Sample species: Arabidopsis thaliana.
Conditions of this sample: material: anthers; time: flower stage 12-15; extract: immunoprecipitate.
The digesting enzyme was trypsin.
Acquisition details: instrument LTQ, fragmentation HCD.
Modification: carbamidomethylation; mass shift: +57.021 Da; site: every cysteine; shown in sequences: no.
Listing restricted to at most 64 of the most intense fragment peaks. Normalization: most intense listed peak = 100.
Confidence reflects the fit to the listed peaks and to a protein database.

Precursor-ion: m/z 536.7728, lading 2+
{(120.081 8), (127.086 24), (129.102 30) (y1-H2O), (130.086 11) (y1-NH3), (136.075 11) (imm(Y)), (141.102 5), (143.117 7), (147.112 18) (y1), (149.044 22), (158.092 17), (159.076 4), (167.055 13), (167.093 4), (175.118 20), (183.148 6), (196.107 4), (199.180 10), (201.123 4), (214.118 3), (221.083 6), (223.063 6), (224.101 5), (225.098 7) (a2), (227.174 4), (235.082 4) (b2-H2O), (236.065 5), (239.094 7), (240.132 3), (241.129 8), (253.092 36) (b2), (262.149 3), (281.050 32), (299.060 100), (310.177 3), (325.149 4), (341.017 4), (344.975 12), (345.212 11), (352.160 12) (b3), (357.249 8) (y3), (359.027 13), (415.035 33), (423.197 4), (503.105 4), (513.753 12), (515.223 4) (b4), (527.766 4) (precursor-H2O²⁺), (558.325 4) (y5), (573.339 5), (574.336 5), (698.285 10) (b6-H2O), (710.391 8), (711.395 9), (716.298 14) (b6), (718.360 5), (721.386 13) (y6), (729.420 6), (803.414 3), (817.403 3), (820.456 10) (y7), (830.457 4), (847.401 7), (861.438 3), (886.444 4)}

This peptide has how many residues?
Residues: 9.

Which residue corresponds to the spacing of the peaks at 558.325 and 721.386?
The observed gap, 163.061, agrees with the residue mass of tyrosine (Y), 163.063.

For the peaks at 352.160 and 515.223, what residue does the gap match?
Gap 163.063: tyrosine (Y), residue mass 163.063.

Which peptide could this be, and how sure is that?
* DHVYSNPIK	99%

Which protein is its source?
Probable carboxylesterase 8 (CXE8, O64640), residues 232 to 240; the same sequence is also encoded elsewhere (other genes: 1).

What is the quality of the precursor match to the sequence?
Theoretical m/z 536.7747; mass error -3.6 ppm.

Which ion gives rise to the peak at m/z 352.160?
m/z 352.160 represents b3, namely the first 3 residues (DHV), charge 1+.

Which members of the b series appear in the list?
b2, b3, b4 and b6.